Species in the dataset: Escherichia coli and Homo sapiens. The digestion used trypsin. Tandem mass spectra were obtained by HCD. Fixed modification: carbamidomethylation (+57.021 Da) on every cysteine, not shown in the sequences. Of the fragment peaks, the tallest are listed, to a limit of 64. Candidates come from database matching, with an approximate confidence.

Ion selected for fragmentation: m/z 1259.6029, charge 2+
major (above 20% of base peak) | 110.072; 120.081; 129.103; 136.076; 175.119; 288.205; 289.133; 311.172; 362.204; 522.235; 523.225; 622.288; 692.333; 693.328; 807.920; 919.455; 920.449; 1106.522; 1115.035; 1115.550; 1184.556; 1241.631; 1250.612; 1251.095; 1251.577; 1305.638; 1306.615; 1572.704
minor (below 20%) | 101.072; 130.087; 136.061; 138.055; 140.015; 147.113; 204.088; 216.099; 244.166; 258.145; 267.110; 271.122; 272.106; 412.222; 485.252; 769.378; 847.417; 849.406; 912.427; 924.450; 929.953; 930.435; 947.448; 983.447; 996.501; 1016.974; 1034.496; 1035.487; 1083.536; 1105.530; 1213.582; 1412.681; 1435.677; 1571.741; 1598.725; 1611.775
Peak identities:
147.113  y1+
362.204  y3+
522.235  y4+
692.333  y6+
920.449  y8+
1035.487  y9+
1106.522  y10+
1306.615  y12+
1435.677  y13+
1572.704  y14+
1115.550  y20++
289.133  b2+
485.252  b4+
847.417  b7+
1083.536  b9+
1412.681  b12+
849.406  b15++
129.103  y1-H2O+
130.087  y1-NH3+
258.145  y2-NH3+
271.122  b2-H2O+
272.106  b2-NH3+
1250.612  precursor-H2O++
1251.095  precursor-NH3++
216.099  int. NT
267.110  int. HE
311.172  int. PVN
412.222  int. PVNT
101.072  imm(Q)
110.072  imm(H)
120.081  imm(F)
Peptide call: CKPVNTFVHESLADVQ(deam)AVCSQK (40%); CKPVNTFVHESLADVQAVCSQK isolated at M+1 (20%); CKPVNTFVHESLADVQAVCSQ(deam)K (15%); CKPVN(deam)TFVHESLADVQAVCSQK (5%)
From protein: Ribonuclease pancreatic (RNASE1, P61823)